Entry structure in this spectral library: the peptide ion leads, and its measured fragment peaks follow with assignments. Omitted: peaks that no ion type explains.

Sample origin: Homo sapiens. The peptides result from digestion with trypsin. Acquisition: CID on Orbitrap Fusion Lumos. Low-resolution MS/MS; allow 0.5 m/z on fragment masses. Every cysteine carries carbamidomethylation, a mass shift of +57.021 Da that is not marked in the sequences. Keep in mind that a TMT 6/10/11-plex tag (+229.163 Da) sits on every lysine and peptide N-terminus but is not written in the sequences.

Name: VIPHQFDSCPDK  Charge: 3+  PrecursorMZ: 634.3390
376.35 31 y1
402.82 51 b5 2+
442.32 16 b2
533.90 68 b7 2+
568.37 16 b8-H2O 2+
577.44 22 b8 2+
588.40 100 y3
589.45 10 y3 isotope
604.43 21 y8-H2O 2+
613.18 28 y8 2+
628.55 17 parent-H2O 3+
648.44 42 b9-H2O 2+ or a4
657.41 46 b9 2+
676.54 35 b4
731.44 10 y4-NH3
748.46 17 y4
763.53 19 b11 2+
835.47 29 y5
950.51 19 y6
1097.55 16 y7
Est. probability: 99%

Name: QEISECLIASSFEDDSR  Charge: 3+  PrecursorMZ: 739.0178
488.79 8 b6 2+
492.25 14 y4
545.33 31 b7 2+
563.77 7 y10 2+
600.45 10 b3
601.88 81 b8 2+
621.31 29 y5
637.47 100 b9 2+
681.01 40 b10 2+
715.43 41 b11-H2O 2+
768.41 41 y6
769.39 7 y6 isotope
788.95 27 b12-H2O 2+
855.43 30 y7
862.52 9 b13 2+
924.43 8 y8-H2O
942.44 38 y8
976.56 10 b6
995.51 11 y9-H2O
1013.49 32 y9
1089.65 29 b7
1126.71 6 y10
1202.79 7 b8
Est. probability: 99%

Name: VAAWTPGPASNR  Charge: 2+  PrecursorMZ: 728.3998
301.32 17 a1
329.29 36 b1
400.36 36 b2
471.37 57 b3
544.34 7 y5
601.39 8 y6
629.48 17 a4
657.45 53 b4
681.44 14 y7-NH3
698.39 100 y7
719.66 51 parent-H2O 2+
740.49 10 b5-H2O
758.49 85 b5
799.53 49 y8
912.59 12 b7
985.62 55 y9
1056.66 44 y10
1080.73 9 b9
1127.66 91 y11
1281.75 10 b11
Est. probability: 99%

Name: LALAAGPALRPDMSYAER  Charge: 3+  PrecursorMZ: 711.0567
343.29 15 b1
527.41 11 b3
582.72 24 b10 2+
598.47 13 b4
669.56 15 b5
679.48 23 b12-H2O 2+
688.78 100 b12 2+
705.47 13 parent-H2O 3+
726.53 12 b6
756.45 43 y6
757.46 23 y6 isotope
797.74 13 b14 2+
803.35 24 y15 2+
859.84 31 y16 2+
915.00 32 b16 2+
968.49 20 y8
979.01 11 b17 2+
Est. probability: 99%